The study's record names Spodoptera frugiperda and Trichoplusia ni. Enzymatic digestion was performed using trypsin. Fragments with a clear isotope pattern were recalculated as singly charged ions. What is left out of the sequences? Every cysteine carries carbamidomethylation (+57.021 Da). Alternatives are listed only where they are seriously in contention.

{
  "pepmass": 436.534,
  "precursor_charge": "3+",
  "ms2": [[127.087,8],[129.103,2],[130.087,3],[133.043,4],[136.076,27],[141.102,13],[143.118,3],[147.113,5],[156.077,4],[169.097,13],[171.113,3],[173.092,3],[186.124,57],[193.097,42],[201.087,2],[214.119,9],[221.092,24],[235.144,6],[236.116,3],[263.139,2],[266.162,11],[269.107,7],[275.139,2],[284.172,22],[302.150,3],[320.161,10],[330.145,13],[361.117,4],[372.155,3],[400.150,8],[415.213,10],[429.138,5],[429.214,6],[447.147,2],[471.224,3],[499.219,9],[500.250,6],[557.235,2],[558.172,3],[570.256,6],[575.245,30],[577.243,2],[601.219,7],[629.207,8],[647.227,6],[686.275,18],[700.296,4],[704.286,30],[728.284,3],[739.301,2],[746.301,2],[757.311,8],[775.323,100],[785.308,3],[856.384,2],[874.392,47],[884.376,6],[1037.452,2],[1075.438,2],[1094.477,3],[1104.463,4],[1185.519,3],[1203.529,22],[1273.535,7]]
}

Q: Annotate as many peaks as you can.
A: y1 +K (147.113), y2 +H (284.172), y3 +M (415.213), y4 +C (575.245), y5 +E (704.286), y6 +A (775.323), y7 +V (874.392), y8 +Y (1037.452), y9 +G (1094.477), b2 +NV (214.119), y1-H2O (129.103), y1-NH3 (130.087), y2-H2O (266.162), y4-H2O (557.235), y5-H2O (686.275), y6-H2O (757.311), y7-H2O (856.384), a2 (186.124), int(VA-CO) (143.118), int(VA) (171.113), int(AE-CO) (173.092), int(GY-CO) (193.097), int(AE) (201.087), int(GY) (221.092), int(YV-CO) (235.144), int(YV) (263.139), int(MH) (269.107), int(VGY) (320.161), int(AEC) (361.117), int(CMH) (429.138), imm. C(cam) (133.043), imm. Y (136.076)

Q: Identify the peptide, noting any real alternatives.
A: NVGYVAECMHK (0.99)